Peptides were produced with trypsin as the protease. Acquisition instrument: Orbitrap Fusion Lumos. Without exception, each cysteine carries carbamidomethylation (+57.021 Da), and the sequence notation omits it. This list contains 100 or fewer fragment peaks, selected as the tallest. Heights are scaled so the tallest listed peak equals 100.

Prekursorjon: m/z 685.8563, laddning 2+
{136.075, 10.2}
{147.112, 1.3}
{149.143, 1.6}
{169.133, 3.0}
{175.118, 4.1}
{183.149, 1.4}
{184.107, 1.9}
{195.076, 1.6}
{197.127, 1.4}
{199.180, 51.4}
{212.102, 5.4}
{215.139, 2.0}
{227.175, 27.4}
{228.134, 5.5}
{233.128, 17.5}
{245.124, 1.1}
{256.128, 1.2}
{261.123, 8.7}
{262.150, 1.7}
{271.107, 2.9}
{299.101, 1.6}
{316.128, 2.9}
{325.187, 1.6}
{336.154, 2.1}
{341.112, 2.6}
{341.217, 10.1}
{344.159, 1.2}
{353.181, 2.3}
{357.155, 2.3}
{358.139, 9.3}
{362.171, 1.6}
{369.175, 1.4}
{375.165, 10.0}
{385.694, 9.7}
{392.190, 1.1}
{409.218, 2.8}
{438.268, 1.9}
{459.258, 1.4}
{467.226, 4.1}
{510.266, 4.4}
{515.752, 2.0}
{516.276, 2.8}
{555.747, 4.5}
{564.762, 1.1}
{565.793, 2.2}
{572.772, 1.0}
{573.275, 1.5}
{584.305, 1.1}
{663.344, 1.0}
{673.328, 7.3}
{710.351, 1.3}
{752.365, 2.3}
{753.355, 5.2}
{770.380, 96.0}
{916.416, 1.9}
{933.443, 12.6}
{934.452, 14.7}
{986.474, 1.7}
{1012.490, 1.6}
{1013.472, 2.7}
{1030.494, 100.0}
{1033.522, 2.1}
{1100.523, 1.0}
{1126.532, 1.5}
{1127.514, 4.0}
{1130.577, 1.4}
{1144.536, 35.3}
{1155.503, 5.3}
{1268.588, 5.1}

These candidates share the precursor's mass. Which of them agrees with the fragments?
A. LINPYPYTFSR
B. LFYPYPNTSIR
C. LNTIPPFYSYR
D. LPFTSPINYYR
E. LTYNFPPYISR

Selected: A, LINPYPYTFSR. Matching the b and y ions to the spectrum gives 16 for A, 1 for B, 3 for C, 3 for D and 3 for E.

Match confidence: 0.99
Peak annotations: 136.075 (imm(Y)), 175.118 (y1+), 184.107 (int NP-CO), 199.180 (a2+), 212.102 (int NP), 227.175 (b2+), 228.134 (int IN), 233.128 (int PY-CO), 245.124 (y2-NH3+), 261.123 (int PY), 262.150 (y2+), 325.187 (int INP), 336.154 (int TFS), 341.217 (b3+), 344.159 (int PYT-H2O), 362.171 (int PYT), 375.165 (int NPY), 385.694 (y6++), 392.190 (y3-NH3+), 409.218 (y3+), 438.268 (b4+), 467.226 (y7++), 510.266 (y4+), 515.752 (y8++), 572.772 (y9++), 584.305 (b5-NH3+), 673.328 (y5+), 752.365 (y6-H2O+), 753.355 (y6-NH3+), 770.380 (y6+), 916.416 (y7-NH3+), 933.443 (y7+), 934.452 (y7+ M+1), 1012.490 (y8-H2O+), 1013.472 (y8-NH3+), 1030.494 (y8+), 1126.532 (y9-H2O+), 1127.514 (y9-NH3+), 1144.536 (y9+)